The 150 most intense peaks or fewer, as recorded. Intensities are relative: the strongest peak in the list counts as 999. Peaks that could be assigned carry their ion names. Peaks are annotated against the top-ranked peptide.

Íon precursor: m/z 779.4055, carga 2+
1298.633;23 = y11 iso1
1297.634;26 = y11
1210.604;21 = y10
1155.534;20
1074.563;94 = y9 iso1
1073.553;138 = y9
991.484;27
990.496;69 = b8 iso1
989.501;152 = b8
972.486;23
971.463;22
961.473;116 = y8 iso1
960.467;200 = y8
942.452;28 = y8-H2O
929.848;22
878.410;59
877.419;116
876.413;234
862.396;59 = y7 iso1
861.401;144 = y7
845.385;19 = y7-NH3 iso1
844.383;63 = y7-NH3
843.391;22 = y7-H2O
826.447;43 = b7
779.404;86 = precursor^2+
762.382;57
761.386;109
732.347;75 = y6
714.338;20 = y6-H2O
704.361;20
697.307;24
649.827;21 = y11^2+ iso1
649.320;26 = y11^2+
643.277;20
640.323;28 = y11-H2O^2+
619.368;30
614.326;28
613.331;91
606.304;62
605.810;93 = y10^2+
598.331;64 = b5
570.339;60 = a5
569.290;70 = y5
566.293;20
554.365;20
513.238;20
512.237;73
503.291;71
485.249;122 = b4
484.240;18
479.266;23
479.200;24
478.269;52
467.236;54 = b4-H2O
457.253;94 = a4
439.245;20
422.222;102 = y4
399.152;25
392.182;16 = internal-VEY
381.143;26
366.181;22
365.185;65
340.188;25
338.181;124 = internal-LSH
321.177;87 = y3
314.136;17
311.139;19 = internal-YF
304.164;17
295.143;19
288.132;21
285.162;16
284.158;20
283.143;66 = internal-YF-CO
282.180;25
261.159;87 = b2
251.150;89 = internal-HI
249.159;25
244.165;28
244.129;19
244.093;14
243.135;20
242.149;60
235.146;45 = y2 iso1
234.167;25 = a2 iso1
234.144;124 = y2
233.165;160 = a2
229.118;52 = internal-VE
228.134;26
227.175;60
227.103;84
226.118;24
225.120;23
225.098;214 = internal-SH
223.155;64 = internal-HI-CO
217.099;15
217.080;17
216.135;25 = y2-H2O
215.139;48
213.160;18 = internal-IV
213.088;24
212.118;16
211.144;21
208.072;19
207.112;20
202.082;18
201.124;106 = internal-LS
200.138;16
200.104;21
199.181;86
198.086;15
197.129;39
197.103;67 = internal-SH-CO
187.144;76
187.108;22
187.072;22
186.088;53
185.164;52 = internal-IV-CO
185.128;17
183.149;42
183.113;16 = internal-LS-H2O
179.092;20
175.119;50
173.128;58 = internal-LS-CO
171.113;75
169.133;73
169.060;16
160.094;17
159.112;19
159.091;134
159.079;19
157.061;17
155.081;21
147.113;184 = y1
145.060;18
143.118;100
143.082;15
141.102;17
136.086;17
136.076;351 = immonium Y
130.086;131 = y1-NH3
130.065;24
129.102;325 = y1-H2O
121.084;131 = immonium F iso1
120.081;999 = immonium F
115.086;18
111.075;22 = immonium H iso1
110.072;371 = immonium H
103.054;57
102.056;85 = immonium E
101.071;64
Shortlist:
1. FLSHIVEYFTSSK | good, 90%
PTMs: none; Mass error: +5.7 ppm; Backbone bonds with an ion: 11 of 12; Protein's organism: Drosophila melanogaster

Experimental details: The sample under study is from Drosophila melanogaster. The digestion used trypsin. Fragmentation: HCD; instrument: Q Exactive.